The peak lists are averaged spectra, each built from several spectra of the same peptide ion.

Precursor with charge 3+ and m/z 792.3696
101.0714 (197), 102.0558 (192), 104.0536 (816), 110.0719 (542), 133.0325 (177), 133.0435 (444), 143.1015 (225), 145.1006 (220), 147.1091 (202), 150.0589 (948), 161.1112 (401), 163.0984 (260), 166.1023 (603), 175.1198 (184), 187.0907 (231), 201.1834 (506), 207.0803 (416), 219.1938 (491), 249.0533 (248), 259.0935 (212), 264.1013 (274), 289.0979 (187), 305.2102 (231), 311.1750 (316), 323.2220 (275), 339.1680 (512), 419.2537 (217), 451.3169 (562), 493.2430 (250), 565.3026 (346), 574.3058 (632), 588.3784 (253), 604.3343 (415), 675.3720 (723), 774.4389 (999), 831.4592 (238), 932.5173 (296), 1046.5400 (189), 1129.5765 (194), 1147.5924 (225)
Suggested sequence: [iTRAQ8plex]-NGQAVGTNTIGSSEAC[Carbamidomethyl]M[Oxidation]LGGM
Chance of being right: 0.99
Molecular formula: C87[13C]7H159N28[15N]O36S3; Monoisotopic mass: 2374.0870 Da; Intensity explained: 47%; Cleavages seen: 11 of 20; Order taken from the database: G2-Q3, I10-L18
Annotated peaks: 101.0714 immonium Q | 102.0558 immonium E | 104.0536 immonium M | 133.0435 immonium C(cam) | 150.0589 y1 | 207.0803 y2 | 264.1013 y3 | 305.2102 cleaved tag | 419.2537 b1 | 604.3343 b3 | 675.3720 b4 | 774.4389 b5 | 831.4592 b6 | 932.5173 b7 | 1046.5400 b8 | 1129.5765 b9-H2O | 1147.5924 b9

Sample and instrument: organism=Escherichia coli. Frag. method: HCD.